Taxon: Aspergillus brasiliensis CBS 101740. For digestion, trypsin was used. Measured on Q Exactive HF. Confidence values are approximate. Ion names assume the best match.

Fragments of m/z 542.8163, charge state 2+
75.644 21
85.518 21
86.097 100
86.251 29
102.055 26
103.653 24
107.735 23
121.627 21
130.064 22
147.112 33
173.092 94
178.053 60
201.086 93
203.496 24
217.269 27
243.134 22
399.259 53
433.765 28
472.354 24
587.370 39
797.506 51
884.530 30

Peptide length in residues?
10 amino acid residues.

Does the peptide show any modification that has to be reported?
Nope.

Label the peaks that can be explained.
m/z 86.097: Imm-L/I
m/z 102.055: Imm-E
m/z 147.112: y1
m/z 173.092: a2
m/z 201.086: b2
m/z 399.259: y7(2+)
m/z 433.765: y8-H2O(2+)
m/z 472.354: y4
m/z 587.370: y5
m/z 797.506: y7
m/z 884.530: y8

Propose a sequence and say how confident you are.
AESPLDVLLK
Probability: 0.99